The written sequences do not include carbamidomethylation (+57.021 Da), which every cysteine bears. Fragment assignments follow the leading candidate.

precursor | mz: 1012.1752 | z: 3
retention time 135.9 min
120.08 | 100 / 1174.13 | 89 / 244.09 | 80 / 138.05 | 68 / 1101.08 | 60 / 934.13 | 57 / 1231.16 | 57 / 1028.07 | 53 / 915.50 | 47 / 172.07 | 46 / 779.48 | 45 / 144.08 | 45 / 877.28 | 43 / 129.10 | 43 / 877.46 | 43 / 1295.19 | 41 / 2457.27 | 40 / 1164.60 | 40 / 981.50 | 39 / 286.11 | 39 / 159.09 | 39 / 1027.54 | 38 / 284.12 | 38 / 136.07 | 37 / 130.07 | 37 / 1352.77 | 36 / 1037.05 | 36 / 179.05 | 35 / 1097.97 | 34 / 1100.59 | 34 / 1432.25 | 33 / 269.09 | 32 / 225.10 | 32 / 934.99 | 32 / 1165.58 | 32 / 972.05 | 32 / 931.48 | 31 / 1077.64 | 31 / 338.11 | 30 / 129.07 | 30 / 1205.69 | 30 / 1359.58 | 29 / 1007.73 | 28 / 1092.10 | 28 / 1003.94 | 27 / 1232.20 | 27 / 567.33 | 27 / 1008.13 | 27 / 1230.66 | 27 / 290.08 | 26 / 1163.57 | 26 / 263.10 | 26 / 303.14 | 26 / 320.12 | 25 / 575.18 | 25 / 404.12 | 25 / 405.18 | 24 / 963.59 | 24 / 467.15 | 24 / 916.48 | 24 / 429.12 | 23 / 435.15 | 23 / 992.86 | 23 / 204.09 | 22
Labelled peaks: y4+ 567.33, y6+ 779.48, y8+ 963.59, y9+ 1077.64, y10+ 1205.69, y11+ 1352.77, y15++ 915.50, y16++ 972.05, y18++ 1100.59, y19++ 1174.13, y20++ 1230.66, y21++ 1295.19, y23++ 1432.25, b1+ 172.07, b2+ 286.11, b4+ 575.18, y1-H2O+ 129.10, y17-NH3++ 1027.54, y18-NH3++ 1092.10, b2-NH3+ 269.09, b3-NH3+ 429.12, a1+ 144.08, int(FEQ) 405.18, F immonium 120.08, Y immonium 136.07, y20++ 13C 1231.16
Top hit: (carb)-QNCELFEQLGEYKFQNALLVRYTK - fairly confident
Calculated monoisotopic mass: 3033.5018 Da
Share of listed intensity explained: 44%
Source protein: Albumin (ALB, P02768)
Organism: Homo sapiens

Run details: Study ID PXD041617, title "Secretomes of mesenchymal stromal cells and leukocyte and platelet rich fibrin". Species of origin: Homo sapiens. The study compares the secreted proteome of human bone marrow mesenchymal stromal cells with that of leukocyte- and platelet-rich fibrin, an established growth-factor therapy, in the context of wound healing and regeneration. Conditioned media from three donors per group were analysed by label-free quantitative proteomics, with an additional pooled sample per group. Sample conditions: material: L-PRF conditioned medium; extract: conditioned medium, 3 kDa ultrafiltration. Digestion protease: trypsin. Mass spectrometer LTQ Orbitrap Elite, fragmentation HCD.